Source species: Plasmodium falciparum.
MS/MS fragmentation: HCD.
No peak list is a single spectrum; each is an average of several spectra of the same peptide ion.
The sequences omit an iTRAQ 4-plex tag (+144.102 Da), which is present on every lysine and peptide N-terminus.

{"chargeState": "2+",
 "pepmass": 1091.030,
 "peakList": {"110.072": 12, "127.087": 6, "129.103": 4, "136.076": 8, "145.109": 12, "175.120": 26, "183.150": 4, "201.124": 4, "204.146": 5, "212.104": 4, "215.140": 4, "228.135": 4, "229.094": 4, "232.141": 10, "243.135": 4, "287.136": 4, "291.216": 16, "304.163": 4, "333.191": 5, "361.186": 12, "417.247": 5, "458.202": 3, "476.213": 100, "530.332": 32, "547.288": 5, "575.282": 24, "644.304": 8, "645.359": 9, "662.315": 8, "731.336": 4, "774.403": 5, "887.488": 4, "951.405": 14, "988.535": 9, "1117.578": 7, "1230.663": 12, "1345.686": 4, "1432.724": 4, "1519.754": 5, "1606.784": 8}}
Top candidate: SEDVSSSDIETIEDIIER
Est. probability: 99%
Mods: only the fixed ones
Monoisotopic mass: 2180.0454 Da
Cleavages seen: 17 of 17
Annotation:
whole tag	145.109
y1	175.120
a1	204.146
int(TI)	215.140
b1	232.141
int(IE)	243.135
y2-NH3	287.136
y2	304.163
a2	333.191
b2	361.186
y3	417.247
b3-H2O	458.202
b3	476.213
y4	530.332
a4	547.288
b4	575.282
b5-H2O	644.304
y5	645.359
b5	662.315
b6-H2O	731.336
y6	774.403
y7	887.488
b8	951.405
y8	988.535
y9	1117.578
y10	1230.663
y11	1345.686
y12	1432.724
y13	1519.754
y14	1606.784